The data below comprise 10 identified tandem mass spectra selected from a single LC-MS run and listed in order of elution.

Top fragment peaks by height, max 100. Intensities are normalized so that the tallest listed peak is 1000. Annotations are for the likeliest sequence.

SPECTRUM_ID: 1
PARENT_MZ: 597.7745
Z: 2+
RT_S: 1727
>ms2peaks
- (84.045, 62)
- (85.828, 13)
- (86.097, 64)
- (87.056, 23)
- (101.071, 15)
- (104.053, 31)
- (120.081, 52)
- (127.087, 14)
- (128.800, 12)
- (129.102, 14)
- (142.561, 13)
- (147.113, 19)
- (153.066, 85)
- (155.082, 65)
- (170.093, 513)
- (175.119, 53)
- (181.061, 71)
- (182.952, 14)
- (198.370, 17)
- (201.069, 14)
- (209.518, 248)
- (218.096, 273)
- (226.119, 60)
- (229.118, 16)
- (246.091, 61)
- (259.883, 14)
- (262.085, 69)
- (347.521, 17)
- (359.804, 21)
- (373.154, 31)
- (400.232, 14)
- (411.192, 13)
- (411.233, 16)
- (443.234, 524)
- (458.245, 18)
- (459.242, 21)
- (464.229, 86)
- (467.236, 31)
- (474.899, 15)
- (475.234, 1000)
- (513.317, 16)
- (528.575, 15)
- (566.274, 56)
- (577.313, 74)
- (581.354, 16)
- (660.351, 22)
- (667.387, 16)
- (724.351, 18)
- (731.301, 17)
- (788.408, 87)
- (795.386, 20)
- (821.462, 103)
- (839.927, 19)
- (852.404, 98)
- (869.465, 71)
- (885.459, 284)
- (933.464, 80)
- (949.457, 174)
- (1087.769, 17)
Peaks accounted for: y1 175.119, y4 464.229, y5 577.313, y6 724.351, y7 795.386, y8 852.404, y9 949.457, y9 2+ 475.234, b2 246.091, y4-CH4SO 400.232, y5-CH4SO 513.317, y6-CH4SO 660.351, y8-CH4SO 788.408, y9-CH4SO 885.459, y9-CH4SO 2+ 443.234, a1 87.056, a2 218.096, PG-CO internal 127.087, PG internal 155.082, PGA internal 226.119, PGAM(+15.99) internal 373.154, imm(L/I) 86.097, imm(M) 104.053
Candidate: NMPGAM(+15.99)IAM(+15.99)AR, 99%
Error: -0.9 ppm
Matched intensity: 63%
Bond coverage: 7 of 10
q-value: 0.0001
Taxon: Synechocystis sp.

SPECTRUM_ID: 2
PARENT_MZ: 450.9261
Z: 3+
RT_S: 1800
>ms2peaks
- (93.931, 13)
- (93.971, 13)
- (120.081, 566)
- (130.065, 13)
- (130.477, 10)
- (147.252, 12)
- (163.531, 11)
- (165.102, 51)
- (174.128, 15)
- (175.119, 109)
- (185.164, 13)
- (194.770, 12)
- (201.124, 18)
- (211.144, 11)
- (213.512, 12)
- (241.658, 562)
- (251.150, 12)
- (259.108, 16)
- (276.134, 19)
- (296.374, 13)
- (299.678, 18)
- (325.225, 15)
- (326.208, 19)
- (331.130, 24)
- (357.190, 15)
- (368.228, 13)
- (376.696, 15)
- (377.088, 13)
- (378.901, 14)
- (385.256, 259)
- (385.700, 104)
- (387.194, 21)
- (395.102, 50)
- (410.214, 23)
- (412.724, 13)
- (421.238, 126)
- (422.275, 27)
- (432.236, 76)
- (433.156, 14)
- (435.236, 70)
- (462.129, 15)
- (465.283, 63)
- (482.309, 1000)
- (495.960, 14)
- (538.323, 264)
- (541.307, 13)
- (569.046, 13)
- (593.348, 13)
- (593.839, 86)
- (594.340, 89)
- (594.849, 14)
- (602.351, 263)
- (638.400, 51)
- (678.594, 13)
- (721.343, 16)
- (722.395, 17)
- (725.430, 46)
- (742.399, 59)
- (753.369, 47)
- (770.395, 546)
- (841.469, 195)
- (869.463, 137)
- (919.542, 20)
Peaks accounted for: y1 175.119, y3 385.256, y4 482.309, y4 2+ 241.658, y6 638.400, y7 725.430, y9 919.542, y10 2+ 538.323, y11 2+ 602.351, b2 276.134, b3 432.236, b6 2+ 357.190, b7 770.395, b7 2+ 385.700, b8 869.463, b8 2+ 435.236, y3-NH3 368.228, y4-NH3 465.283, y11-H2O 2+ 593.348, y11-NH3 2+ 593.839, b2-NH3 259.108, b7-NH3 753.369, b7-H2O 2+ 376.696, a7 742.399, a8 841.469, PI internal 211.144, imm(F) 120.081, y11-NH3 2+ iso1 594.340
Candidate: FQRPPSGVPPIR, 99%
Error: -0.2 ppm
Matched intensity: 87%
Bond coverage: 9 of 11
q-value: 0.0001
Taxon: Synechocystis sp.

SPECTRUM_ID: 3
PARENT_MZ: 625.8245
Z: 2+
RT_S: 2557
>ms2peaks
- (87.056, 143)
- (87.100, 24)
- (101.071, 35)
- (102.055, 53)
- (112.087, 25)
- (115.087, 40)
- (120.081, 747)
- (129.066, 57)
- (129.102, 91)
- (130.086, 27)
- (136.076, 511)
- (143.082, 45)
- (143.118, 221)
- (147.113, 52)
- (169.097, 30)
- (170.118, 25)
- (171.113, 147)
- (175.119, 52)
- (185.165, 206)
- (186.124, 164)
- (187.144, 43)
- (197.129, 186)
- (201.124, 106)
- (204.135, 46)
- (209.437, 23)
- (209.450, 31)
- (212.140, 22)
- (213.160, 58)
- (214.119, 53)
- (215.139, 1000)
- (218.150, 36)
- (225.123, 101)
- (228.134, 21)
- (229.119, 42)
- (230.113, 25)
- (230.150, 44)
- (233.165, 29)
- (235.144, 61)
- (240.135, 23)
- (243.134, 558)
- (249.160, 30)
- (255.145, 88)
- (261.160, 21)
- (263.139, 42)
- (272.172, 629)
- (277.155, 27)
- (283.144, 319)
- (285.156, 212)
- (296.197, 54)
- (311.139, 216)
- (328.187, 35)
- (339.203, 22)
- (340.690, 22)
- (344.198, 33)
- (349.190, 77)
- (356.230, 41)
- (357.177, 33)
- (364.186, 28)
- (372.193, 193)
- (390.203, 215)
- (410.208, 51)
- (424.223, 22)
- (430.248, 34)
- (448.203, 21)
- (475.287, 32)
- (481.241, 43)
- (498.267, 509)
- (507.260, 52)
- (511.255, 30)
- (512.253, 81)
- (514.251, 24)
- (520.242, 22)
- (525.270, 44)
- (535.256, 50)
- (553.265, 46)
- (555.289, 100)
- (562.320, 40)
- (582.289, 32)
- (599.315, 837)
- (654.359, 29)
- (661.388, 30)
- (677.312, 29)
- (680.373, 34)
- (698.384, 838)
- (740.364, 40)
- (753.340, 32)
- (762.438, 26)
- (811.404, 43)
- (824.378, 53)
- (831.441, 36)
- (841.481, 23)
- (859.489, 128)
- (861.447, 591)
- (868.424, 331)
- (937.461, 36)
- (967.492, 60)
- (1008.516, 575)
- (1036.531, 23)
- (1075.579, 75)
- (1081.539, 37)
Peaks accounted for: y1 175.119, y2 272.172, y4 498.267, y5 599.315, y6 698.384, y7 861.447, y8 1008.516, b2 243.134, b3 390.203, b4 553.265, y2-NH3 255.145, y4-NH3 481.241, y5-NH3 582.289, y6-H2O 680.373, y6-H2O 2+ 340.690, b2-H2O 225.123, b3-H2O 372.193, b4-H2O 535.256, a1 102.055, a2 215.139, a4 525.270, VT internal 201.124, IF-CO internal 233.165, YV-CO internal 235.144, IF internal 261.160, YV internal 263.139, FY-CO internal 283.144, FY internal 311.139, YVT internal 364.186, FYV internal 410.208, IFY internal 424.223, FYVT internal 511.255, imm(R-NH3) 112.087, imm(F) 120.081, imm(Y) 136.076
Candidate: EIFYVTPEPR, 99%
Error: +0.1 ppm
Matched intensity: 69%
Bond coverage: 7 of 9
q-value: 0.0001
Taxon: Synechocystis sp.

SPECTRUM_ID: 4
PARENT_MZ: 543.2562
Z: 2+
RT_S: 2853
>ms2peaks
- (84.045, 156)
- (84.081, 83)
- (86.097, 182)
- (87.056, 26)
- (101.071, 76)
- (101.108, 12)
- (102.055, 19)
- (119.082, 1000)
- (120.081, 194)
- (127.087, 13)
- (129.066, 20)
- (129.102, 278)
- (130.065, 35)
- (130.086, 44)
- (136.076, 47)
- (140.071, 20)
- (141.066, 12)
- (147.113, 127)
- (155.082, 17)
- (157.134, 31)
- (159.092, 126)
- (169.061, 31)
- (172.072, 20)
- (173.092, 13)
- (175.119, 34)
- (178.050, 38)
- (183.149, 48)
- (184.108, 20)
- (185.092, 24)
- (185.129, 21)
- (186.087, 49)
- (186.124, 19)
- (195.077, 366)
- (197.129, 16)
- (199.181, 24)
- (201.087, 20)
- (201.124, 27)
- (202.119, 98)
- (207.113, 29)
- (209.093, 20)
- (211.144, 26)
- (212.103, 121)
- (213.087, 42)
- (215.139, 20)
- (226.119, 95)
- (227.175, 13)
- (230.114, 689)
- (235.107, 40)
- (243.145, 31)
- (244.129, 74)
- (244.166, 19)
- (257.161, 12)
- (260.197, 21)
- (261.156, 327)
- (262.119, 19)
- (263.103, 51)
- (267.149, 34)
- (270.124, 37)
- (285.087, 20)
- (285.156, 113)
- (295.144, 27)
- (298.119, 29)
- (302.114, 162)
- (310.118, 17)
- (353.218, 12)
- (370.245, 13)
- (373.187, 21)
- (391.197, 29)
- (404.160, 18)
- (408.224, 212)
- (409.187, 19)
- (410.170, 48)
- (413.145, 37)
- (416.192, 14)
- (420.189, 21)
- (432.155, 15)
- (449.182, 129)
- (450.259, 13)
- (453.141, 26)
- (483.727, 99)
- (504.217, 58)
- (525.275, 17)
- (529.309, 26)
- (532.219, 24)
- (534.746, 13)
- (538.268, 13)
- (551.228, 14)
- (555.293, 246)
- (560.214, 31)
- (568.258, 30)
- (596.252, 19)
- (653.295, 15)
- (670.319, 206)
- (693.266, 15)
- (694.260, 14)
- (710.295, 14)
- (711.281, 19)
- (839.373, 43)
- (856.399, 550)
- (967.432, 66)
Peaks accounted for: y1 147.113, y2 261.156, y3 408.224, y4 555.293, y5 670.319, y6 856.399, b2 230.114, b3 416.192, y1-H2O 129.102, y1-NH3 130.086, y2-H2O 243.145, y2-NH3 244.129, y3-NH3 391.197, y4-NH3 538.268, y5-NH3 653.295, y6-NH3 839.373, y6-NH3 2+ 420.189, y7-NH3 967.432, y7-H2O 2+ 483.727, b2-H2O 212.103, b2-NH3 213.087, a2 202.119, precursor-NH3 2+ 534.746, DF-CO internal 235.107, FN internal 262.119, DF internal 263.103, FF-CO internal 267.149, FF internal 295.144, WD internal 302.114, FFN internal 409.187, DFF internal 410.170, WDF internal 449.182, WDFF internal 596.252, imm(Q-NH3) 84.045, imm(K-NH3) 84.081, imm(N) 87.056, imm(Q) 101.071, imm(K) 101.108, imm(F) 120.081, imm(W) 159.092
Candidate: TQWDFFNK, 99%
Error: +0.0 ppm
Matched intensity: 60%
Bond coverage: 6 of 7
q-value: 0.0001
Taxon: Synechocystis sp.

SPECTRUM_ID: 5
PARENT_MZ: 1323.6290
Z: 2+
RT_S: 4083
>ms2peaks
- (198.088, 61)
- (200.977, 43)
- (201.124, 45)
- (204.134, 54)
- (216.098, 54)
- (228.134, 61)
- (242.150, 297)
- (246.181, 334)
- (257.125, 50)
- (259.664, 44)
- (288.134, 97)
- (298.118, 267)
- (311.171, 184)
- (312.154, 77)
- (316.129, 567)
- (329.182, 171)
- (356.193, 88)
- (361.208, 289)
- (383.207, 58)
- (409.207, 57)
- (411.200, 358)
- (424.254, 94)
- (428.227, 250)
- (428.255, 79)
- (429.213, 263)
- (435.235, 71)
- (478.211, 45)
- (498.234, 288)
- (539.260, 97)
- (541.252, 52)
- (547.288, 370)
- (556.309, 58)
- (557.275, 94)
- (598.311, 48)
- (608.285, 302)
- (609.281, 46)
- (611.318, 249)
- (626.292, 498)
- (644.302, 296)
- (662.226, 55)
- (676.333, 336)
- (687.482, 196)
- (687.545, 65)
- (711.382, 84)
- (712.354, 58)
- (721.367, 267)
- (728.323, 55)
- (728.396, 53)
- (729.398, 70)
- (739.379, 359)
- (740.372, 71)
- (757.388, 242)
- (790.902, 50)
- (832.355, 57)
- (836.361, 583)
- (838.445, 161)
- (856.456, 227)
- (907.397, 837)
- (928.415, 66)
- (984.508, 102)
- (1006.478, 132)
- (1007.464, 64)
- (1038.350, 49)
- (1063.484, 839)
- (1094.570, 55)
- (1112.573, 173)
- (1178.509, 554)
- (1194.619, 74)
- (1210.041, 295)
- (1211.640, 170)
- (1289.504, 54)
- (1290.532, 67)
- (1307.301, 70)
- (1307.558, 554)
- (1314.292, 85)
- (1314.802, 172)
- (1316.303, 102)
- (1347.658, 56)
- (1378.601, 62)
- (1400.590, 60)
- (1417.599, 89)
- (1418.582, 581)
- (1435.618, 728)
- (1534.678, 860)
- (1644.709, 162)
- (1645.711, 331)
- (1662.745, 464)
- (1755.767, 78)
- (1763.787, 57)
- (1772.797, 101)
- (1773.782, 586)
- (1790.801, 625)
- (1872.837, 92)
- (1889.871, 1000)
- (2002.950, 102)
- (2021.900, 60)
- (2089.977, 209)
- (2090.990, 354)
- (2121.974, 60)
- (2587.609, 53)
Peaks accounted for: y2 246.181, y3 361.208, y4 547.288, y5 676.333, y6 836.361, y7 907.397, y9 1063.484, y10 1178.509, y11 1307.558, y12 1435.618, y13 1534.678, y14 1662.745, y15 1790.801, y16 1889.871, y17 2002.950, y18 2089.977, b2 316.129, b3 429.213, b4 557.275, b5 644.302, b6 757.388, b7 856.456, b8 984.508, b9 1112.573, b10 1211.640, y11-NH3 1290.532, y12-H2O 1417.599, y12-NH3 1418.582, y14-NH3 1645.711, y15-H2O 1772.797, y15-NH3 1773.782, y16-NH3 1872.837, b2-H2O 298.118, b3-H2O 411.200, b4-H2O 539.260, b5-H2O 626.292, b6-H2O 739.379, b7-H2O 838.445, b9-H2O 1094.570, b10-NH3 1194.619, a2 288.134, a6 729.398, QS-H2O internal 198.088, SI internal 201.124, QS internal 216.098, VQ internal 228.134, LQ internal 242.150, QQ internal 257.125, LQS-H2O internal 311.171, LQS internal 329.182, VQQ internal 356.193, WLQ internal 428.227, y18 iso1 2090.990
Candidate: EWLQSIVQQVQEDGVAC(+57.02)EWDVK, 99%
Error: +0.1 ppm
Matched intensity: 79%
Bond coverage: 18 of 21
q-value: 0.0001
Taxon: Synechocystis sp.

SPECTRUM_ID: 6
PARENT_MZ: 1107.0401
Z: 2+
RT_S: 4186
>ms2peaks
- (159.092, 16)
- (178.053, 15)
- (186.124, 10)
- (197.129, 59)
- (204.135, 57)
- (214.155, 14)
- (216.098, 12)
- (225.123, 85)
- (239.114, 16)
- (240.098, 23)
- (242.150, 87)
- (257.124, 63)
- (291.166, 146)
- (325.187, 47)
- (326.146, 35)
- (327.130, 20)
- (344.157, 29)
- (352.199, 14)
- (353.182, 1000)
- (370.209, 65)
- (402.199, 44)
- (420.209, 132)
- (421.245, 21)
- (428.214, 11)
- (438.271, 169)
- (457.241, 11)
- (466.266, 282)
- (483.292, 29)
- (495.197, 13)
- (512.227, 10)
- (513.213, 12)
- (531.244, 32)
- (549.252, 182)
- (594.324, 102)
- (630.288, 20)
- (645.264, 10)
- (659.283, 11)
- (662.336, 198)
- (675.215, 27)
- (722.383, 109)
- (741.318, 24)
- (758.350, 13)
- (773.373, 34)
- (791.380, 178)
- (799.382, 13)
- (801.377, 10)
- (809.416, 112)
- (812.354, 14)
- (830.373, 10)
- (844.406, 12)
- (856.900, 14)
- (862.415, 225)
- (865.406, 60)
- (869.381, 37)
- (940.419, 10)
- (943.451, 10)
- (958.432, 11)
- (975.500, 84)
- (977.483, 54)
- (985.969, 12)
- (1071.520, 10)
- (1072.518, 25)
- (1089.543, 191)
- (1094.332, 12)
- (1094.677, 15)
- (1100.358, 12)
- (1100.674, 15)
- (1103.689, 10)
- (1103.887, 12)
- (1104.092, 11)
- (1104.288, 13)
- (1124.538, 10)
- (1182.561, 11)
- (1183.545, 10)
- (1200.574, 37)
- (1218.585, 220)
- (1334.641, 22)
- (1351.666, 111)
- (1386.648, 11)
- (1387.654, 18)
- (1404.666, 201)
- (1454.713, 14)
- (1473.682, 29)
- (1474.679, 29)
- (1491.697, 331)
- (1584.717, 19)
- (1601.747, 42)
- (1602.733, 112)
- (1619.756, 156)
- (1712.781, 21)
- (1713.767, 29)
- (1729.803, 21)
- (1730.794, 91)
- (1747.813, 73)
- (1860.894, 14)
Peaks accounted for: y2 204.135, y3 291.166, y4 420.209, y5 549.252, y6 662.336, y7 791.380, y8 862.415, y9 975.500, y10 1089.543, y11 1218.585, y12 1404.666, y13 1491.697, y14 1619.756, y15 1747.813, y16 1860.894, b2 225.123, b3 353.182, b4 466.266, b5 594.324, b6 722.383, b7 809.416, b9 1124.538, b11 1351.666, y2-H2O 186.124, y4-H2O 402.199, y5-H2O 531.244, y7-H2O 773.373, y8-H2O 844.406, y10-NH3 1072.518, y11-H2O 1200.574, y12-H2O 1386.648, y13-H2O 1473.682, y13-NH3 1474.679, y14-H2O 1601.747, y14-NH3 1602.733, y14-H2O 2+ 801.377, y15-H2O 1729.803, y15-NH3 1730.794, y15-H2O 2+ 865.406, y17-H2O 2+ 985.969, b8-H2O 977.483, b11-NH3 1334.641, a2 197.129, a3 325.187, a4 438.271, LQ-CO internal 214.155, QS internal 216.098, LQ internal 242.150, QQ internal 257.124, QQS-H2O internal 326.146, QQS internal 344.157, QIQ internal 370.209, ENLA internal 428.214, IQQS internal 457.241, LQIQ internal 483.292, imm(W) 159.092, y12-H2O iso1 1387.654
Candidate: (-17.03)-QLQIQQSWENLAELEESGK, 99%
Error: +0.4 ppm
Matched intensity: 90%
Bond coverage: 16 of 18
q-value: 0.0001
Taxon: Synechocystis sp.

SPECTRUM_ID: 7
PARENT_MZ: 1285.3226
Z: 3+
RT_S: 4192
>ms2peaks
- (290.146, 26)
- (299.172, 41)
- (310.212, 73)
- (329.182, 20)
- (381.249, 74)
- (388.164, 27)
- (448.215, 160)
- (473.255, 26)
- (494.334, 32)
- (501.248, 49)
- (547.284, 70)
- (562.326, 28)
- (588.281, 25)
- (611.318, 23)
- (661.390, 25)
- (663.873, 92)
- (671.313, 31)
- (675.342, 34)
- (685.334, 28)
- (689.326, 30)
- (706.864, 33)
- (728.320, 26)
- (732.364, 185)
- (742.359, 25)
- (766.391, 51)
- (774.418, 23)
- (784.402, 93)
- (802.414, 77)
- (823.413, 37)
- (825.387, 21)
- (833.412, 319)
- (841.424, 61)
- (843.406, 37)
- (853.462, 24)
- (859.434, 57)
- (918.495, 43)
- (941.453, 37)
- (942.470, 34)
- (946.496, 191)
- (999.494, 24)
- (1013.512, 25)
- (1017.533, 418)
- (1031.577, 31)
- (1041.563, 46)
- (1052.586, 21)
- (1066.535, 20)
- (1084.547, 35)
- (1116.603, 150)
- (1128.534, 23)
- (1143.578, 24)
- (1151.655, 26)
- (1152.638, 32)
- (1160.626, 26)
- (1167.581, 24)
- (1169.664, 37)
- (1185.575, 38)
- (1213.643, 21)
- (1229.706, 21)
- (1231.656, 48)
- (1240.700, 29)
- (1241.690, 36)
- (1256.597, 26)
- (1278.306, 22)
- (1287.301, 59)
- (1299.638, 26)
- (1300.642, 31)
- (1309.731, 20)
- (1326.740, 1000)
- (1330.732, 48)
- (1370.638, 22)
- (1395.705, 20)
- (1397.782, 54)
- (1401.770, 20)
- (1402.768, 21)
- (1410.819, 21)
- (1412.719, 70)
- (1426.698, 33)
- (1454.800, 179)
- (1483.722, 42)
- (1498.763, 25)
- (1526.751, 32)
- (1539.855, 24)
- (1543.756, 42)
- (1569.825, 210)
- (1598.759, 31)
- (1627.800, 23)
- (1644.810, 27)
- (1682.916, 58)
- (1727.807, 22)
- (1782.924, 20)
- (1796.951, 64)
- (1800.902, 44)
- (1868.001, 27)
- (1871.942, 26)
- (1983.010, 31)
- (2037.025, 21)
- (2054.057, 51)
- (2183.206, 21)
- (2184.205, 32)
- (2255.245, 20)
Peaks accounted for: y2 290.146, y4 448.215, y5 547.284, y6 675.342, y7 732.364, y8 833.412, y9 946.496, y10 1017.533, y11 1116.603, y13 1326.740, y13 2+ 663.873, y14 1397.782, y15 1454.800, y16 1569.825, y17 1682.916, y18 1796.951, y19 1868.001, y20 1983.010, y21 2054.057, b4 388.164, b5 501.248, b6 588.281, b7 689.326, b8 802.414, b9 859.434, b11 1013.512, b12 1084.547, b14 1299.638, b15 1412.719, b16 1543.756, b17 1644.810, b19 1800.902, b20 1871.942, y21-NH3 2037.025, b7-H2O 671.313, b8-H2O 784.402, b9-H2O 841.424, b12-H2O 1066.535, b13-H2O 1167.581, b15-NH3 1395.705, a5 473.255, a8 774.418, ANL internal 299.172, PLV internal 310.212, TNL internal 329.182, APLV internal 381.249, PLVAI internal 494.334, b14 iso1 1300.642
Candidate: AGVC(+57.02)LSTLGPGATNLMTGVADANLDGAPLVAITGQVGTDR, 99%
Error: +2.8 ppm
Matched intensity: 74%
Bond coverage: 30 of 39
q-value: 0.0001
Taxon: Synechocystis sp.

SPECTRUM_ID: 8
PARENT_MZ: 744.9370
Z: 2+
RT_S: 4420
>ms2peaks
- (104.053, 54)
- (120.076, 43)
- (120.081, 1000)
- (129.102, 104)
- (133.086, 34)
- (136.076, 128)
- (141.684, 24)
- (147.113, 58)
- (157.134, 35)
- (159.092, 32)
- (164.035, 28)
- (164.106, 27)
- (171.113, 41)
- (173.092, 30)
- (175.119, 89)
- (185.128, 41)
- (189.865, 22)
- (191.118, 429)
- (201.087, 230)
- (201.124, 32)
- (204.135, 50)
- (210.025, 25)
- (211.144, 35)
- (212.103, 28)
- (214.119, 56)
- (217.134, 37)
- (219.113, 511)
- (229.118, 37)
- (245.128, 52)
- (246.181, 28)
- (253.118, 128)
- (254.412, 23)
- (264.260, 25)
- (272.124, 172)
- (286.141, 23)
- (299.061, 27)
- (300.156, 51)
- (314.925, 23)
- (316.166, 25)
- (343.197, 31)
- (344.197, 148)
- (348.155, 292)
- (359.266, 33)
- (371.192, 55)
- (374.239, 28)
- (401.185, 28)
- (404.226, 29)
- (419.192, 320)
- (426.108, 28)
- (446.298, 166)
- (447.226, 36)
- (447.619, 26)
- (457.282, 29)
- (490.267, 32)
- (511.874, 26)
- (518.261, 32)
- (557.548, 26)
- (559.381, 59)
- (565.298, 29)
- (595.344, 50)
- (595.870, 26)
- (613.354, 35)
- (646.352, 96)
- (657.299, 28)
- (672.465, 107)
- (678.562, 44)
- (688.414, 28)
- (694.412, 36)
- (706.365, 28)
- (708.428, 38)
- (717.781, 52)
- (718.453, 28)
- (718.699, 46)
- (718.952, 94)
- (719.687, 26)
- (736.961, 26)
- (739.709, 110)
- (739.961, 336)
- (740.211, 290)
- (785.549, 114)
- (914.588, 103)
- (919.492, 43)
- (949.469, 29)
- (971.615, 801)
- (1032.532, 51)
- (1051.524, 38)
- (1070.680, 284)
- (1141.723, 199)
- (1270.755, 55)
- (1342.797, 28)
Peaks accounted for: y1 147.113, y2 246.181, y3 359.266, y4 446.298, y5 559.381, y6 672.465, y7 785.549, y8 914.588, y9 971.615, y10 1070.680, y11 1141.723, y12 1270.755, b2 219.113, b3 348.155, b4 419.192, b5 518.261, y1-H2O 129.102, b4-H2O 401.185, a2 191.118, a5 490.267, AV internal 171.113, AE-CO internal 173.092, AE internal 201.087, LS internal 201.124, AEA internal 272.124, VGE internal 286.141, EAV internal 300.156, AEAV internal 371.192, imm(F) 120.081
Candidate: FAEAVGEILLSIVK, 99%
Error: -0.3 ppm
Matched intensity: 63%
Bond coverage: 12 of 13
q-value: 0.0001
Taxon: Synechocystis sp.

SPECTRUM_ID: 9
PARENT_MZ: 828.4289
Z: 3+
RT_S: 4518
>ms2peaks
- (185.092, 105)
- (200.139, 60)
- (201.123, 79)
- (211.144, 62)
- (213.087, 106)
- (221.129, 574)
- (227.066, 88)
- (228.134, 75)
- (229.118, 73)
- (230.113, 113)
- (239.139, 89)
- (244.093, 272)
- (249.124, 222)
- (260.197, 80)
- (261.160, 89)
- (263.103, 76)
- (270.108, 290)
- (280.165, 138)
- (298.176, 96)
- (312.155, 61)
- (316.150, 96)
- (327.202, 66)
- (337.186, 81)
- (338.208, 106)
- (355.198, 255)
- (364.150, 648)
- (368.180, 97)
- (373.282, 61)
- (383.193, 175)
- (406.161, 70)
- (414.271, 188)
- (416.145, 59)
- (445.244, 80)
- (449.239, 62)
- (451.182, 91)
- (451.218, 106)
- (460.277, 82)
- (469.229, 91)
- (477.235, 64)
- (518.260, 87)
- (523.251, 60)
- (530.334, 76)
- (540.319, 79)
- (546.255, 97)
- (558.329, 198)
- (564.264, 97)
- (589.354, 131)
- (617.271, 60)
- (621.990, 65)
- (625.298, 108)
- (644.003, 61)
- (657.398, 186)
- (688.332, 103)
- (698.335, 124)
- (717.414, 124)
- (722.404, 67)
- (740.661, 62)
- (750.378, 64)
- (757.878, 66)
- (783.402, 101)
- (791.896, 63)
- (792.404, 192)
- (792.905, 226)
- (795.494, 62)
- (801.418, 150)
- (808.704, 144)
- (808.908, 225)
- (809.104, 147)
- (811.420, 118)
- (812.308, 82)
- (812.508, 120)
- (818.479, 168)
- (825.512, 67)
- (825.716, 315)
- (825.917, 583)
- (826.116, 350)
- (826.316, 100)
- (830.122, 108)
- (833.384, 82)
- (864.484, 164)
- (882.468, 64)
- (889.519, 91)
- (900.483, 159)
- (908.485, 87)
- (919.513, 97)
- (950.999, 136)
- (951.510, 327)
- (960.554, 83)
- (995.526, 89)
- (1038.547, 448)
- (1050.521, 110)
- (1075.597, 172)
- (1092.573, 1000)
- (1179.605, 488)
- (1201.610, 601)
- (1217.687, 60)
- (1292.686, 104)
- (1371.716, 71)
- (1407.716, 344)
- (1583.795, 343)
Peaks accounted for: y2 260.197, y3 373.282, y5 589.354, y6 717.414, y7 864.484, y8 951.510, y9 1038.547, y10 1201.610, y12 1371.716, y14 1583.795, y14 2+ 792.404, b2 244.093, b6 688.332, b7 801.418, b8 900.483, b2-NH3 227.066, b5-H2O 523.251, b7-H2O 783.402, b8-H2O 882.468, PDG internal 270.108, PSI-H2O internal 280.165, PSI internal 298.176, VPD internal 312.155, PDGI internal 383.193, PSIF internal 445.244, IYSS internal 451.218, PDGIY internal 546.255, PSIFL internal 558.329, PSIFLV internal 657.398, y14 2+ iso1 792.905
Candidate: DQPSIFLVPDGIYSSFQSELIK, 99%
Error: +0.7 ppm
Matched intensity: 33%
Bond coverage: 13 of 21
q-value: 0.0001
Taxon: Synechocystis sp.

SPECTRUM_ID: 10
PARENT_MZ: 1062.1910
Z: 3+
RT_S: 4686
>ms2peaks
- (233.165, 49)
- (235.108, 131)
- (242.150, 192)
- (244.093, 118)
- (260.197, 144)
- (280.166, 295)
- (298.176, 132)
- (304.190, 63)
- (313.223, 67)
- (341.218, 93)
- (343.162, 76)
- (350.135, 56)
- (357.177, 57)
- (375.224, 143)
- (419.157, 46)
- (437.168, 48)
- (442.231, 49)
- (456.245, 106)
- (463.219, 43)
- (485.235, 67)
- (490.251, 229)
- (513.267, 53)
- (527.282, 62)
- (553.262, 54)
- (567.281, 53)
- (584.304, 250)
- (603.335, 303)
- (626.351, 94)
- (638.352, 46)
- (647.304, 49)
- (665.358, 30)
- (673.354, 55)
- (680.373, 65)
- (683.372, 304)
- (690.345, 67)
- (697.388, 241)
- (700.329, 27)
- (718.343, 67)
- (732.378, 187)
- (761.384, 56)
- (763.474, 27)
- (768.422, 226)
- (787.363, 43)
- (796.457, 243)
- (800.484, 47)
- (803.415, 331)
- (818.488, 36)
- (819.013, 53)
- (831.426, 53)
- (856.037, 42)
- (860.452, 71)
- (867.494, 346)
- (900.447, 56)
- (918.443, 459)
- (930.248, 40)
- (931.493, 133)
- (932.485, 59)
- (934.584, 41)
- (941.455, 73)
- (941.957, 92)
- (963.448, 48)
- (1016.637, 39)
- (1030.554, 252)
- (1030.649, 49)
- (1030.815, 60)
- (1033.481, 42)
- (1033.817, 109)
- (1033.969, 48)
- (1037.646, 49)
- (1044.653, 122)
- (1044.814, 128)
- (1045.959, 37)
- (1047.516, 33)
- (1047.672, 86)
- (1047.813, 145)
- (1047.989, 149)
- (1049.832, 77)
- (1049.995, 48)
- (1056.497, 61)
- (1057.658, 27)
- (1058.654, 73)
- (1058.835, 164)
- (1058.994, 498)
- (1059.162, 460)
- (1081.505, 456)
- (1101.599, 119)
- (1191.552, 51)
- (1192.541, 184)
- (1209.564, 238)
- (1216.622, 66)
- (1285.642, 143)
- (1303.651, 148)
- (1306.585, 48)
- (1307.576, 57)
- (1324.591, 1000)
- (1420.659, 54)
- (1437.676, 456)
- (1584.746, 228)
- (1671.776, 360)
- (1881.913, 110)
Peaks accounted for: y2 260.197, y3 375.224, y4 490.251, y5 603.335, y6 732.378, y7 803.415, y8 918.443, y9 1081.505, y10 1209.564, y11 1324.591, y12 1437.676, y13 1584.746, y14 1671.776, y16 1881.913, y16 2+ 941.455, b3 242.150, b4 341.218, b5 456.245, b6 584.304, b7 683.372, b8 796.457, b9 867.494, b10 1030.554, b11 1101.599, b12 1216.622, b13 1303.651, y10-H2O 1191.552, y10-NH3 1192.541, y11-H2O 1306.585, y11-NH3 1307.576, y12-NH3 1420.659, y18-H2O 2+ 1033.481, y18-NH3 2+ 1033.969, b6-NH3 567.281, b7-H2O 665.358, b13-H2O 1285.642, a4 313.223, AY internal 235.108, DQ internal 244.093, SPI-H2O internal 280.166, SPI internal 298.176, VDQ internal 343.162, YAD internal 350.135, IDQ internal 357.177, YADS internal 437.168, VDQV internal 442.231, SFID internal 463.219, PISFID internal 673.354, y16 2+ iso1 941.957
Candidate: VAAVDQVLAYADSPISFIDQYDAELDDLK, 99%
Error: +0.4 ppm
Matched intensity: 66%
Bond coverage: 24 of 28
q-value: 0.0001
Taxon: Synechocystis sp.

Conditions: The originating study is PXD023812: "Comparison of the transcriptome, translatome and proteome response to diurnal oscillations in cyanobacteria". The material is from Synechocystis sp. PCC 6803 substr. GT-I. Digestion was done with trypsin. The instrument was Q Exactive HF, and the fragmentation method was HCD.